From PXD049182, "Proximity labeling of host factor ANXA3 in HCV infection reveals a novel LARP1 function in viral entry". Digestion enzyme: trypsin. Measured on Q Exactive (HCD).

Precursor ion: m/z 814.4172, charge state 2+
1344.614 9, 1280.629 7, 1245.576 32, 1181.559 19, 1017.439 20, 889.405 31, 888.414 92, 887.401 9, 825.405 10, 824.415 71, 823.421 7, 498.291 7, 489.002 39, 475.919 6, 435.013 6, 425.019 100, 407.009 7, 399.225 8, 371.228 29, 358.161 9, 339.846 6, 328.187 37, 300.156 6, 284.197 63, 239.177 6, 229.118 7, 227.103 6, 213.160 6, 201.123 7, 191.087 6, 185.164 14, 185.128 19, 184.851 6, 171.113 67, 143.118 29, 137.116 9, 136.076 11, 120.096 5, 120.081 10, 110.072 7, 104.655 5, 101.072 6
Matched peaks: 185.128: y1 +R[Label:13C(6)15N(4)]; 371.228: y3 +SV; 888.414: y8; 1017.439: y9 +E; 1245.576: y11 +DL; 171.113: b2 +AV; 284.197: b3 +L; 498.291: b5 +VD; 1344.614: b13; 824.415: y8-64; 1280.629: y12-64; 143.118: a2; 185.164: int. VL-28; 201.123: int. DL-28; 213.160: int. VL; 227.103: int. EP; 229.118: int. DL; 328.187: int. LVD; 358.161: int. DLE
Candidates: {"AVLVDLEPGTM[Oxidation]DSVR[Label:13C(6)15N(4)]": 0.95, "AVLVDLEP[Oxidation]GTMDSVR[Label:13C(6)15N(4)]": 0.05}
Mods: oxidation on M11 and a heavy SILAC label on R15 | Formula: C62[13C]6H116N14[15N]4O25S | Precursor error: +2.2 ppm | Explained intensity: 62% | Cleavages seen: 9 of 14 | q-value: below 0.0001 | Order not fixed by the main ion series: A1-V2, P8-D12